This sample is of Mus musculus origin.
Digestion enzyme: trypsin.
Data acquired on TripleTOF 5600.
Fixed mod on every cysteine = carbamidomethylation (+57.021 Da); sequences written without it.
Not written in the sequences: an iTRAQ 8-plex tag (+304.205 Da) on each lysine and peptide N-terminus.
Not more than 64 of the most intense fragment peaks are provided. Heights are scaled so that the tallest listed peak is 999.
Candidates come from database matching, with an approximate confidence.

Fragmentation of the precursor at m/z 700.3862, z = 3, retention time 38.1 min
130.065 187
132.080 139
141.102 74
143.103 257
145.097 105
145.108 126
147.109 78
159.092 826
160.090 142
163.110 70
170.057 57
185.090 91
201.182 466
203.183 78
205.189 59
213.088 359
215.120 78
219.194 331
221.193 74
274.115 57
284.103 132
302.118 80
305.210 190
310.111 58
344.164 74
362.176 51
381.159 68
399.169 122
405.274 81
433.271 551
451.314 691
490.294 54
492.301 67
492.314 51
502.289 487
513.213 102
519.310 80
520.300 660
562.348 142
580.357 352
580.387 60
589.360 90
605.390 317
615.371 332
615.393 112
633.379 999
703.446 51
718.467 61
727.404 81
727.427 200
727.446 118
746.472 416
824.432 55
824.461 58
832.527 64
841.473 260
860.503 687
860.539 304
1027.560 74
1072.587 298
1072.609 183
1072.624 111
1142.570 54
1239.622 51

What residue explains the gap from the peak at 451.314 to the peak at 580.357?
The peaks are 129.043 apart, matching glutamate (E) with residue mass 129.043.

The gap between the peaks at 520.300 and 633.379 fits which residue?
A difference of 113.079 is observed; it matches leucine or isoleucine (L/I), residue mass 113.084.

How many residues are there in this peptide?
12 residues long.

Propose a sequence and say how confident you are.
{"QSIINPDWNFEK": 0.99}

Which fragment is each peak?
159.092 (imm(W)) | 305.210 (whole tag) | 405.274 (a1) | 433.271 (b1) | 451.314 (y1) | 492.314 (a2) | 502.289 (b2-H2O) | 520.300 (b2) | 562.348 (y2-H2O) | 580.357 (y2) | 605.390 (a3) | 615.371 (b3-H2O) | 633.379 (b3) | 718.467 (a4) | 727.427 (y3) | 746.472 (b4) | 824.432 (y4-NH3) | 841.473 (y4) | 860.503 (b5) | 1027.560 (y5) | 1072.587 (b7) | 1142.570 (y6) | 1239.622 (y7)